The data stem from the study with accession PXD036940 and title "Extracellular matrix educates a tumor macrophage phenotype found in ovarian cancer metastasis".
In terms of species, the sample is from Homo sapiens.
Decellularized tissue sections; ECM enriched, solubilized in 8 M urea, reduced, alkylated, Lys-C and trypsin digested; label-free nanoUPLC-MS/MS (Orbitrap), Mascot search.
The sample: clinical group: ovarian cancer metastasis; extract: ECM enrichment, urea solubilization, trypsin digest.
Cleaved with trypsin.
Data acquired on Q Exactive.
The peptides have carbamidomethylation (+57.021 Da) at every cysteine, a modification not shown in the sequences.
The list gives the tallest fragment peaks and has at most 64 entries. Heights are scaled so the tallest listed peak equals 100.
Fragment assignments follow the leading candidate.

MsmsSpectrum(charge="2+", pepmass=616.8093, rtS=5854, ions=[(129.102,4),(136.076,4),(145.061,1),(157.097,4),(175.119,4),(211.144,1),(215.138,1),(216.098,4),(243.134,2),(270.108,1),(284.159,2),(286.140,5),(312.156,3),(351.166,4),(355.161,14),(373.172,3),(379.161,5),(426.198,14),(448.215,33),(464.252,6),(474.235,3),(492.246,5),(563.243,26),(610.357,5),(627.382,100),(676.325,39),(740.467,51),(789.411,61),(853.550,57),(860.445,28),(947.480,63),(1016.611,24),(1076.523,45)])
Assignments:
- 175.119: y(1)
- 448.215: y(4)
- 563.243: y(5)
- 676.325: y(6)
- 789.411: y(7)
- 860.445: y(8)
- 947.480: y(9)
- 1076.523: y(10)
- 157.097: b(1)
- 286.140: b(2)
- 373.172: b(3)
- 355.161: b(3)-18
- 426.198: b(4)-18
- 129.102: a(1)
- 145.061: GS internal
First choice: (carb)-IESALLDGSER - 0.85
Mods: carbamylation on the N-terminus
Theoretical neutral mass: 1231.6044 Da
Intensity explained: 55%
Cleavages seen: 8 of 10
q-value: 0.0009
Protein match: Nidogen-2 (NID2, Q14112)
Protein positions: 1210-1220
Neutral mass: 1231.604 Da
Order not shown by the fragments: G8-E10